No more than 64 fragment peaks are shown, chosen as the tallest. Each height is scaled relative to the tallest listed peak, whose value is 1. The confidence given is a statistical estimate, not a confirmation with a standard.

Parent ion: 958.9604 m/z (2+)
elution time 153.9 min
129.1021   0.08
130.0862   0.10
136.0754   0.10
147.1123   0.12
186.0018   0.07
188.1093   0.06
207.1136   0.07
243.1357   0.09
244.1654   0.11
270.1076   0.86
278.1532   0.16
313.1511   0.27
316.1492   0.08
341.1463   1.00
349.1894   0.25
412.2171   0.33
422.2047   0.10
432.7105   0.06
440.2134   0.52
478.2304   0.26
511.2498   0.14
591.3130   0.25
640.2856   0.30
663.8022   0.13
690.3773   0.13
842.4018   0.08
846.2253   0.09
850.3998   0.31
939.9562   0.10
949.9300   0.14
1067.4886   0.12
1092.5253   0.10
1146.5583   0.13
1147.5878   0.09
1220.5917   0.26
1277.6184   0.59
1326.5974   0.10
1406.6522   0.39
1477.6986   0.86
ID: PGDAVAEGQEIC[Carbamidomethyl]VIEAMK (very high, 99%)
PTMs: carbamidomethylation on C12
Error: +2.2 ppm
Explained intensity: 84%
Protein's organism: Homo sapiens
Precursor neutral mass: 1915.906 Da
Residues whose order the peaks leave open: P1-D3, E10-I11
Peak assignments:
129.1021   0.08 (y1-18)
130.0862   0.10 (y1-17)
136.0754   0.10 (?)
147.1123   0.12 (y1)
186.0018   0.07 (?)
188.1093   0.06 (?)
207.1136   0.07 (?)
243.1357   0.09 (?)
244.1654   0.11 (?)
270.1076   0.86 (b3)
278.1532   0.16 (y2)
313.1511   0.27 (a4)
316.1492   0.08 (?)
341.1463   1.00 (b4)
349.1894   0.25 (y3)
412.2171   0.33 (a5)
422.2047   0.10 (b5-18)
432.7105   0.06 (?)
440.2134   0.52 (b5)
478.2304   0.26 (y4)
511.2498   0.14 (b6)
591.3130   0.25 (y5)
640.2856   0.30 (b7)
663.8022   0.13 (?)
690.3773   0.13 (y6)
842.4018   0.08 (?)
846.2253   0.09 (?)
850.3998   0.31 (y7)
939.9562   0.10 (?)
949.9300   0.14 (?)
1067.4886   0.12 (b11)
1092.5253   0.10 (y9)
1146.5583   0.13 (?)
1147.5878   0.09 (?)
1220.5917   0.26 (y10)
1277.6184   0.59 (y11)
1326.5974   0.10 (b13)
1406.6522   0.39 (y12)
1477.6986   0.86 (y13)

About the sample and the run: This sample is of Homo sapiens origin. Recorded for this sample: material: colorectal tissue, microdissected cells (FFPE); clinical group: cancer. The protease here was trypsin. Tandem mass spectra were obtained by HCD.